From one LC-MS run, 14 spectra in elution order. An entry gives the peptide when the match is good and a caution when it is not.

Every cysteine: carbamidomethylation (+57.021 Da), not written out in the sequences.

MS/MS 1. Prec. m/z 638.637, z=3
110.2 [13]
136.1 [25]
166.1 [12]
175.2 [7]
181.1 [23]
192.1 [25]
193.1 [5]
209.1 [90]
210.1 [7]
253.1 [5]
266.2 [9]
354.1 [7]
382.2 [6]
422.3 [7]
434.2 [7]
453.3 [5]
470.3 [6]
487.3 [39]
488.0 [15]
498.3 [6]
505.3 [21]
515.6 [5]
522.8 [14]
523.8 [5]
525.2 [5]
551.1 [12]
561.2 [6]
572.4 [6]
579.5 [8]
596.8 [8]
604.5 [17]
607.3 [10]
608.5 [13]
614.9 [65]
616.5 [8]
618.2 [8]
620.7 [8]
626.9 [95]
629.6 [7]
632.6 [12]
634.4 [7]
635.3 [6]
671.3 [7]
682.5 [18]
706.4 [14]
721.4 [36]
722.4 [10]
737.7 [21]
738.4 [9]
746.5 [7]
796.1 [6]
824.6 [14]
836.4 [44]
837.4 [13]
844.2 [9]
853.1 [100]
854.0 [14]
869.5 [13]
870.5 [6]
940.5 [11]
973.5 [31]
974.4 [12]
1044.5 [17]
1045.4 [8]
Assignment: AHGGVQGVYAHDSEATGTR selected as M+1 (99%)
Peak labels:
ion	m/z
immonium H	110.2
immonium Y	136.1
y1	175.2
a2	181.1
b2	209.1
y5^2	253.1
b3	266.2
b5	422.3
y4	434.2
y9^2	487.3
y5	505.3
y10^2	522.8
b12^2	596.8
y11^2	604.5
b7	607.3
y18^3	614.9
prec-H2O^3	632.6
y6	634.4
y13^2	682.5
b8	706.4
y7	721.4
y7 13C	722.4
y14^2	746.5
y15^2	796.1
y16^2	824.6
y8	836.4
y8 13C	837.4
y17-H2O^2	844.2
y17^2	853.1
b9	869.5
b9 13C	870.5
b10	940.5
y9	973.5
y9 13C	974.4
y10	1044.5
y10 13C	1045.4

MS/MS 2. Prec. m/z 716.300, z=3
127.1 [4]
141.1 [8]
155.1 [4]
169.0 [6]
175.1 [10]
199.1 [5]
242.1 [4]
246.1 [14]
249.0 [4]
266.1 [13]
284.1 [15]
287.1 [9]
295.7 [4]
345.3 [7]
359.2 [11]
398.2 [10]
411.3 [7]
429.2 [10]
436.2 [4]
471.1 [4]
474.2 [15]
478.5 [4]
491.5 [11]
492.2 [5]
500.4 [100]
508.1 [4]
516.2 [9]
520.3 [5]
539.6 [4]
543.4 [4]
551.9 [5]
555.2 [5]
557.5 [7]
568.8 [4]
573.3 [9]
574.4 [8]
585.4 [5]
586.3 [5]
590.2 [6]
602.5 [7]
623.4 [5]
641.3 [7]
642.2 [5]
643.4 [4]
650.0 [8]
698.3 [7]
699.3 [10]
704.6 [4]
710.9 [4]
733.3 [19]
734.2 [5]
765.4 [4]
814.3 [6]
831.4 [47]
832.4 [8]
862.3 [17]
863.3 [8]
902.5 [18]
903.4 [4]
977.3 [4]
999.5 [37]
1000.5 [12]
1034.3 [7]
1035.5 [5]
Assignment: HQYSGCEN(+0.98)GNPADNQDIAR (95%)
Peak labels:
ion	m/z
y1	175.1
y2	246.1
b2	266.1
b5^2	287.1
y3	359.2
b3	429.2
y4	474.2
y9^2	500.4
b4	516.2
b5-H2O	555.2
y10^2	557.5
b5	573.3
y5	602.5
b11^2	623.4
b12-H2O^2	650.0
y6-H2O	698.3
y6-NH3 or y13-NH3^2	699.3
b6	733.3
b6 13C	734.2
y7-NH3	814.3
y7	831.4
y7 13C	832.4
b7	862.3
b7 13C	863.3
y8	902.5
y8 13C	903.4
b8	977.3
y9	999.5
y9 13C	1000.5
b9	1034.3
b9 13C	1035.5

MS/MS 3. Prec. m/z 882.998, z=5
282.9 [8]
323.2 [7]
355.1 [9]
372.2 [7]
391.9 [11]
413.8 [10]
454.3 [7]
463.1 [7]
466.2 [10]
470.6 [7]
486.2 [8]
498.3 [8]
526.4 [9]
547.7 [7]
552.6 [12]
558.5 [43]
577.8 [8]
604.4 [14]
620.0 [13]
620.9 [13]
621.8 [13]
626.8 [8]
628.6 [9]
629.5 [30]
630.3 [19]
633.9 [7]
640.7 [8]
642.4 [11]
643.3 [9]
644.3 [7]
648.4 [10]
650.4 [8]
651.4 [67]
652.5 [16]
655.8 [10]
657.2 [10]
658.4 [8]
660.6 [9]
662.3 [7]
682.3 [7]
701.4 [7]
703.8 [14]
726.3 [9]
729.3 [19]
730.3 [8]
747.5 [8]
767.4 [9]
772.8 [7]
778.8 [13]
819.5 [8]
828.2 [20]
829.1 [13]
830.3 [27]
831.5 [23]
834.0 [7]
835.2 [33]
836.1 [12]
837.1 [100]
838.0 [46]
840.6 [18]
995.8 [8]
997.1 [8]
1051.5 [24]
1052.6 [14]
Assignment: MNERPTPPQPEQQQDMPGQTEAMDPRPDHGEHSYVGHGK selected as M+2 (85%) or none of these (15%)
Peak labels:
ion	m/z
y3-H2O	323.2
b7^2	413.8
b9^2	526.4
y11^2	604.4
y6-H2O	642.4
b6	729.3
y7	747.5
b13^2	767.4
y23^3	835.2
y15^2	837.1
b9	1051.5
b9 13C	1052.6

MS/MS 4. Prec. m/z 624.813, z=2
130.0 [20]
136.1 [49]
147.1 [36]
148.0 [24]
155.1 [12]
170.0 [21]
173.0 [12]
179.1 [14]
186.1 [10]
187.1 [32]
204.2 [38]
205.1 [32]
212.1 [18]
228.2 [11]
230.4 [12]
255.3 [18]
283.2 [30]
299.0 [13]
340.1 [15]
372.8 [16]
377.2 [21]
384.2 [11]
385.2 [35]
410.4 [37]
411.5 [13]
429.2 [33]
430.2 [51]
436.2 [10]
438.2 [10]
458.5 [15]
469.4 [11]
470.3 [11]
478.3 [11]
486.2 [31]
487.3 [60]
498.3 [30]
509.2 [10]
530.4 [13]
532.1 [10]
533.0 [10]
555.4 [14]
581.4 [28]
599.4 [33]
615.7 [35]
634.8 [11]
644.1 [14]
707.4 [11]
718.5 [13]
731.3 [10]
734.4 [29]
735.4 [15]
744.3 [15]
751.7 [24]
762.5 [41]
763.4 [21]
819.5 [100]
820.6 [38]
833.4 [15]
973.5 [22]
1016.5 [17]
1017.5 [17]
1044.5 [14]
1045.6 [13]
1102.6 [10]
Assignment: RVEITYGPGAGQ(+0.98) (30%) or RVEITYGPGAGQ selected as M+1 (10%) or none of these (60%)
Peak labels (first sequence):
ion	m/z
y1-H2O	130.0
immonium Y	136.1
y2-H2O	187.1
y2	205.1
a2	228.2
b3	385.2
b7^2	410.4
y5	430.2
y6	487.3
b4	498.3
b5-H2O	581.4
b5	599.4
prec-H2O^2	615.7
b6-H2O	744.3
b6	762.5
b6 13C	763.4
b7	819.5
b7 13C	820.6
b9	973.5
b10	1044.5

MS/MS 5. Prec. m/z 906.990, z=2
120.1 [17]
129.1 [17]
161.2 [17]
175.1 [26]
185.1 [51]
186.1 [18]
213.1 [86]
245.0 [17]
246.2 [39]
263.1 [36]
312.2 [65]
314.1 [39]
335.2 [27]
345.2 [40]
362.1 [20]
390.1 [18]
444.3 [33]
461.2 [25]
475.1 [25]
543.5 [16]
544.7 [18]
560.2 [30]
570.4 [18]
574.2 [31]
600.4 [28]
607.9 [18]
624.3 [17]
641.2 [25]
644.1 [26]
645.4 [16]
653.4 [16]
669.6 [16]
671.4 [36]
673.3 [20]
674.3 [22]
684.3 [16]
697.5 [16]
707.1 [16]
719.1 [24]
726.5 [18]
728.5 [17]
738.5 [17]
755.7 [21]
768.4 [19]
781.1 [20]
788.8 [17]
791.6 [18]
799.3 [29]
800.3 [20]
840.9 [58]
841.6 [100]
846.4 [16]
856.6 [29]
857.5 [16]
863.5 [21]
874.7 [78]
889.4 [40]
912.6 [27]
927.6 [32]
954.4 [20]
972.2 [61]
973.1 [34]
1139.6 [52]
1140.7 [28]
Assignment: VIVVDM(+15.99)PDAGQAGVVVAR selected as M+1 (99%)
Peak labels:
ion	m/z
y1	175.1
a2	185.1
b2	213.1
y2	246.2
b3	312.2
y3	345.2
y4	444.3
y5	543.5
y12^2	570.4
y6	600.4
y13^2	644.1
a6	645.4
y7-H2O	653.4
y7	671.4
b6	673.3
y8	799.3
y9	856.6
y10	927.6
y12	1139.6
y12 13C	1140.7

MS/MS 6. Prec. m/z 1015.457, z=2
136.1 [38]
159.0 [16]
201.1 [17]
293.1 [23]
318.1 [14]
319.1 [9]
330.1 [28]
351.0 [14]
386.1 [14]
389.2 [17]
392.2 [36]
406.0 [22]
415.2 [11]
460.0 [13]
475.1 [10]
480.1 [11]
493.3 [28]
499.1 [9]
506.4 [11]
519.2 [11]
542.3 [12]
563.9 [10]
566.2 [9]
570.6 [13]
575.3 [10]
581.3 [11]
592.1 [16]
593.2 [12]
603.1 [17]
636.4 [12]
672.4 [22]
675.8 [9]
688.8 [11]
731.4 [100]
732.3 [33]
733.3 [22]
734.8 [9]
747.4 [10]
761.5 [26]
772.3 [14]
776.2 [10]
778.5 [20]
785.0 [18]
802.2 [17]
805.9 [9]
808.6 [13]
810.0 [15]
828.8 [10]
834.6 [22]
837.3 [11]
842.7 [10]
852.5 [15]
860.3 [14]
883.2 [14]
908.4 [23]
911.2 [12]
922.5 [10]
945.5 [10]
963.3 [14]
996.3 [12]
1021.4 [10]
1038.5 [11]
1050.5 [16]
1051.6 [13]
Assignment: EAYELSNATSTMPEICGR selected as M+1 (80%) or none of these (20%)
Peak labels:
ion	m/z
immonium Y	136.1
b2	201.1
y3	392.2
b4-H2O	475.1
b4	493.3
y6	731.4
y6 13C	732.3
y8-H2O	945.5
y8	963.3
a10	1038.5
y9	1050.5
y9 13C	1051.6

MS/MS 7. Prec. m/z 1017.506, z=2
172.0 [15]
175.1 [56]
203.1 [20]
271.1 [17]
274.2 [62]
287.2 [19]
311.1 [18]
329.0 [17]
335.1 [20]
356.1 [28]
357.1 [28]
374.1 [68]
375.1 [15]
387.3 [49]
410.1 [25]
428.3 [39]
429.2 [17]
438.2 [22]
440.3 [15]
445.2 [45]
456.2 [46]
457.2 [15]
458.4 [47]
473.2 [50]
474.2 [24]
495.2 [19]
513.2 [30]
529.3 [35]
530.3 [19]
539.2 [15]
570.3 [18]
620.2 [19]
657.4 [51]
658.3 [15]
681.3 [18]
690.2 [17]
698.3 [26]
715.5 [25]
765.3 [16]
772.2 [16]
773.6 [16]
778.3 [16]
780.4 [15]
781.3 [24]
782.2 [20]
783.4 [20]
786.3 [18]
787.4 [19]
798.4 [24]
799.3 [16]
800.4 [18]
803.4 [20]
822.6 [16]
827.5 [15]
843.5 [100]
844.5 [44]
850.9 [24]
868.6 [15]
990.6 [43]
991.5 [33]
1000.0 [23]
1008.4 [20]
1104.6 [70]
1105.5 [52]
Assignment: SDGNVGGQTINFGEQAAIVR selected as M+1 (95%)
Peak labels:
ion	m/z
y1 or a2	175.1
b2	203.1
y2	274.2
b4-H2O	356.1
b4	374.1
b4 13C	375.1
y3	387.3
y4-H2O	440.3
a5	445.2
b5-NH3	456.2
b5-NH3 13C	457.2
y4	458.4
b5	473.2
b6-NH3	513.2
y5	529.3
b7-NH3	570.3
y6	657.4
y6 13C	658.3
b8-NH3	698.3
b9-H2O	798.4
y8	843.5
y8 13C	844.5
y9	990.6
y9 13C	991.5
y10	1104.6
y10 13C	1105.5

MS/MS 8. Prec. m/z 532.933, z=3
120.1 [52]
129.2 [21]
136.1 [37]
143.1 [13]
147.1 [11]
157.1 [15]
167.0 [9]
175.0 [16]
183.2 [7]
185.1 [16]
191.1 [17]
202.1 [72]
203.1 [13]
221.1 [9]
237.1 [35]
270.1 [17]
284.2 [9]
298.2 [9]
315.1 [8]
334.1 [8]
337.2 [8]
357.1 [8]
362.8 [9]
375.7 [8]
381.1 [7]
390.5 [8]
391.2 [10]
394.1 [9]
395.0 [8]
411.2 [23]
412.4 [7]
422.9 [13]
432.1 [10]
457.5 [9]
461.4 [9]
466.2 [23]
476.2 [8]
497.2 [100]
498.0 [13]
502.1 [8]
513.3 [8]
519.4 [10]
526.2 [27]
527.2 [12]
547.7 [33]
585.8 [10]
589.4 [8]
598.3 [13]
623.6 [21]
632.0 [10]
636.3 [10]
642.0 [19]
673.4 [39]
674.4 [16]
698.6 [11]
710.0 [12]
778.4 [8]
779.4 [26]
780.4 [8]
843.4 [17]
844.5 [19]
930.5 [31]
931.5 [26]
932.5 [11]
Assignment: SNLSTYSGLFDHVR selected as M+1 (99%)
Peak labels:
ion	m/z
immonium F	120.1
immonium Y	136.1
y1-H2O	157.1
y1	175.0
b2-NH3	185.1
b2	202.1
b3-NH3	298.2
b3	315.1
y5^2	337.2
y3	411.2
y3 13C	412.4
y4	526.2
y4 13C	527.2
y9^2	547.7
y10^2	598.3
y5	673.4
y5 13C	674.4
y7	843.4
y8	930.5

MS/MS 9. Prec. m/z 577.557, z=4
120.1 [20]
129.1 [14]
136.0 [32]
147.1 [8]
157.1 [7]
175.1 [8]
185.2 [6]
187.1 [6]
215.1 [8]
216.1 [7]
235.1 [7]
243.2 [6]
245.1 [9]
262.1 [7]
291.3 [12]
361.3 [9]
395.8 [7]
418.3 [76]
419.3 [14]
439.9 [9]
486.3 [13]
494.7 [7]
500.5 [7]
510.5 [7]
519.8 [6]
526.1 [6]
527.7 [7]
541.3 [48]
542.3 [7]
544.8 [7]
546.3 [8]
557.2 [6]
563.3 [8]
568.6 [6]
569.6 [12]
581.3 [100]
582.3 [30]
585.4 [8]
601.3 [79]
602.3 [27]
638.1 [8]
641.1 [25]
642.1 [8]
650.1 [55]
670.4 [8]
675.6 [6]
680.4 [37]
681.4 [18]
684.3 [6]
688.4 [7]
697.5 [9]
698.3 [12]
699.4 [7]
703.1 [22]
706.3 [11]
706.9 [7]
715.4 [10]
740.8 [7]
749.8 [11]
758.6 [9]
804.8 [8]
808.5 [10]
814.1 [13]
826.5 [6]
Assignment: RLTDDPKTLEELSQVYGVSR selected as M+1 (99%)
Peak labels:
ion	m/z
a1	129.1
immonium Y	136.0
y1-H2O	157.1
y1	175.1
y2-NH3	245.1
y2	262.1
y5^2	291.3
y3	361.3
y4	418.3
y4 13C	419.3
b4	486.3
y5-H2O	563.3
y10^2 or y15^3	569.6
y5	581.3
y5 13C	582.3
b10^2	585.4
b5	601.3
b5 13C	602.3
b11^2	650.1
a6	670.4
y6	680.4
y6 13C	681.4
b12-H2O^2	697.5
b6	698.3
b6 13C	699.4
b12^2	706.3
b13^2	749.8
y7	808.5
b14^2	814.1
b7	826.5

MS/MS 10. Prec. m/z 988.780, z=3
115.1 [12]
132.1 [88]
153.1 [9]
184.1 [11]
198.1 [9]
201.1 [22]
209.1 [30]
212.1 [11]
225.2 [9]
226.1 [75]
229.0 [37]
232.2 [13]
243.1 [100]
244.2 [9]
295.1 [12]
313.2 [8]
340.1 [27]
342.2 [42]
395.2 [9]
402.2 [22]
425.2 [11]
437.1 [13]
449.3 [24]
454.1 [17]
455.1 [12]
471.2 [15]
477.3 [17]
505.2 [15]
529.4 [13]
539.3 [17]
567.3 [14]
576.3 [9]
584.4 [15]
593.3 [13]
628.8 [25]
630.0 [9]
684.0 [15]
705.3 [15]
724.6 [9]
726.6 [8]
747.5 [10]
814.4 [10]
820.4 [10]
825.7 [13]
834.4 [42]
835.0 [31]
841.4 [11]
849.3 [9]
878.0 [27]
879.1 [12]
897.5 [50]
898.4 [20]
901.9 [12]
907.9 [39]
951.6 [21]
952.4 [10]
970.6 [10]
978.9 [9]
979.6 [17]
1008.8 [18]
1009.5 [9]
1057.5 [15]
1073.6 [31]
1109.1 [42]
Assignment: NQPMLYAEDFSPNTVAGACPTCHGIGR selected as M+1 (99%)
Peak labels:
ion	m/z
b2-NH3	226.1
y2	232.2
b2	243.1
b3	340.1
y4	402.2
y8^2	449.3
b4	471.2
y9^2	529.4
y5	539.3
b5	584.4
y11^2	593.3
y12^2 or y18-H2O^3	628.8
b6	747.5
y16^2	834.4
y17^2	878.0
y8	897.5
y8 13C	898.4
y25^3	907.9
y18^2	951.6
y19^2	1008.8
y9	1057.5
y20^2	1073.6
y21^2	1109.1

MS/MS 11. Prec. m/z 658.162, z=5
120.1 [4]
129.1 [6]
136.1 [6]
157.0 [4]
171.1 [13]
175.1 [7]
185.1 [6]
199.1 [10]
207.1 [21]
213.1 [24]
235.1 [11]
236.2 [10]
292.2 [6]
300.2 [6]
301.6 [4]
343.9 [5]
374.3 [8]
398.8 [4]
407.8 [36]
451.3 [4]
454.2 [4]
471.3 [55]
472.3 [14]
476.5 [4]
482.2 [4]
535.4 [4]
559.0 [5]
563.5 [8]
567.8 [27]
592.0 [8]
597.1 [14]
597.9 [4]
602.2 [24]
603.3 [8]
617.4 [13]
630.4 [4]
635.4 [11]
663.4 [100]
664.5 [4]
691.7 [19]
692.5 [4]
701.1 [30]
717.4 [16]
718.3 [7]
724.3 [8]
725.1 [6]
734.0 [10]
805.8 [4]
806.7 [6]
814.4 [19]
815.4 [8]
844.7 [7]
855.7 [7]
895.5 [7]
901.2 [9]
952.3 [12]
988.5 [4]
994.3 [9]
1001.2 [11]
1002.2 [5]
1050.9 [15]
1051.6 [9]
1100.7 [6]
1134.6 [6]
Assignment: VVYQGPIKAPIKAGQHIADLVVSSPDMPAQR selected as M+1 (90%)
Peak labels:
ion	m/z
immonium Y	136.1
y1-H2O	157.0
a2	171.1
y1	175.1
b2	199.1
y5^2	301.6
y3	374.3
y7^2	407.8
y8^2	451.3
y4-NH3	454.2
y4	471.3
y4 13C	472.3
b16^3	563.5
y5	602.2
y5 13C	603.3
b19^3	663.4
b20^3	701.1
y6	717.4
y6 13C	718.3
b21^3	734.0
y7	814.4
y7 13C	815.4
b16^2	844.7
b17^2	901.2
y9	988.5
b19^2	994.3
b20^2	1050.9

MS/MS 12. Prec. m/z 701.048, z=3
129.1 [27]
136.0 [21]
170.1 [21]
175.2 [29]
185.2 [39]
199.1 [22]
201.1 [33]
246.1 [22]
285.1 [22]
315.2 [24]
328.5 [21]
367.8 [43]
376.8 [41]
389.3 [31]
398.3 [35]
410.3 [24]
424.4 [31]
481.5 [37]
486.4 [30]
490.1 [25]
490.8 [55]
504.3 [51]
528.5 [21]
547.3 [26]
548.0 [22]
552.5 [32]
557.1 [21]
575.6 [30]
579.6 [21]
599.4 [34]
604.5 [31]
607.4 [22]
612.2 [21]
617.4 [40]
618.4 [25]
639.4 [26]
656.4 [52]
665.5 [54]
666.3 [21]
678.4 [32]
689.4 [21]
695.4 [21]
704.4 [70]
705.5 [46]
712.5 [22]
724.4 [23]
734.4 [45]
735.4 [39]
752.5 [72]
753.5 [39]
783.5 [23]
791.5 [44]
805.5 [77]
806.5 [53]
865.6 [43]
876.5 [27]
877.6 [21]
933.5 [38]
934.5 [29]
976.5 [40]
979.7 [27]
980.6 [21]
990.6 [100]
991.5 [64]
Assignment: QRLPGLSINMGGATSIDITR selected as M+1 (99%)
Peak labels:
ion	m/z
y1	175.2
b2	285.1
b7^2	376.8
y3	389.3
b3	398.3
y4	504.3
y5	617.4
b13-H2O^2	639.4
b6	665.5
b6 13C	666.3
y6	704.4
a7	724.4
b7	752.5
b7 13C	753.5
y7	805.5
b8	865.6
y8	876.5
y9	933.5
y9 13C	934.5
b9	979.7
y10	990.6
y10 13C	991.5

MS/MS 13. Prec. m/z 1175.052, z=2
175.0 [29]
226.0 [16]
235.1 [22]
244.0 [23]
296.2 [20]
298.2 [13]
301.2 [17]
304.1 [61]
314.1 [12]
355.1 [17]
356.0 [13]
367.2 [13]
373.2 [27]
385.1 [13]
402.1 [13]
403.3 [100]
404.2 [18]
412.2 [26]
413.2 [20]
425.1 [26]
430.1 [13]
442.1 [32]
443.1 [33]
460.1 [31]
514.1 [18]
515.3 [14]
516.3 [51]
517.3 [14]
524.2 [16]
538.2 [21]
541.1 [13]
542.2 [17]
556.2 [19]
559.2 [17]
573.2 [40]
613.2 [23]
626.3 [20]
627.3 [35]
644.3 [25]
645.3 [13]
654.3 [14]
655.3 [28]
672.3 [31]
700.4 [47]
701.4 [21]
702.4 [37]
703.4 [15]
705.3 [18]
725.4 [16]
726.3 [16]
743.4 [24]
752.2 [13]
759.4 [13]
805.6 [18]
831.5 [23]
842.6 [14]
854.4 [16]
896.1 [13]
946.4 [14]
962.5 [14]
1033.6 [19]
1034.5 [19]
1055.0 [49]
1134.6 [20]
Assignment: VSNEELAQEVDTSDEWIVER selected as M+1 (99%)
Peak labels:
ion	m/z
y1	175.0
b3	301.2
y2	304.1
a4	402.1
y3	403.3
y3 13C	404.2
b4-H2O	412.2
b4	430.1
y4	516.3
y4 13C	517.3
b5-H2O	541.1
b5-NH3	542.2
b5	559.2
a6	644.3
b6-H2O	654.3
b6-NH3	655.3
b6	672.3
y5	702.4
y5 13C	703.4
b7-H2O	725.4
b7	743.4
y6	831.5
b8-NH3	854.4
y7	946.4
y8	1033.6
y9	1134.6

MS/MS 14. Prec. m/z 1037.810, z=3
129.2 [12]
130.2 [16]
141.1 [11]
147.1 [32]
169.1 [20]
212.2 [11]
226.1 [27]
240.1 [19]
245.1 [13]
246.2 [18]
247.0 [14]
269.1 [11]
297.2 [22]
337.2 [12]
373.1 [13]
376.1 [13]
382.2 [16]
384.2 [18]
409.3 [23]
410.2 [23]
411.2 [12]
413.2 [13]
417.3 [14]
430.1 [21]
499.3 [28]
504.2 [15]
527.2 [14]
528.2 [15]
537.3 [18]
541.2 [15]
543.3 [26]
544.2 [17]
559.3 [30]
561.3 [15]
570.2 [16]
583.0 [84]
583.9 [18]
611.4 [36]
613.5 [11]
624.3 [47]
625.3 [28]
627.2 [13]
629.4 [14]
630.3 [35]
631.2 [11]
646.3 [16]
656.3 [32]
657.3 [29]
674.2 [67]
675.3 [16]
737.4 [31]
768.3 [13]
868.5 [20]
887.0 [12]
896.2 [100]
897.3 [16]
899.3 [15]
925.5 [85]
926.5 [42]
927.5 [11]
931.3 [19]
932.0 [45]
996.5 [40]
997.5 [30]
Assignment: MDEQGLP(+15.99)QGFEAPNGDDAGPAAGMISQYVK selected as M+2 (80%) or MDEQGLPQGFEAP(+15.99)NGDDAGPAAGMISQYVK selected as M+2 (10%)
Peak labels (first sequence):
ion	m/z
y1-H2O	129.2
y1	147.1
y2	246.2
b3	376.1
y3	409.3
b4	504.2
y4	537.3
b5	561.3
y11^2	583.0
y12^2	611.4
y5	624.3
a6	646.3
b6-H2O	656.3
b6	674.2
b6 13C	675.3
y6	737.4
y7	868.5
y18^2	896.2
y8	925.5
y8 13C	926.5
y9	996.5
y9 13C	997.5

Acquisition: The study covers Rhizobium sp. Leaf68 and Sphingomonas sp. Leaf257. Cleavage enzyme: trypsin. The fragmentation method was HCD, and the measurements were made on Orbitrap Fusion. Fragment masses are of low resolution, good to about 0.5 m/z.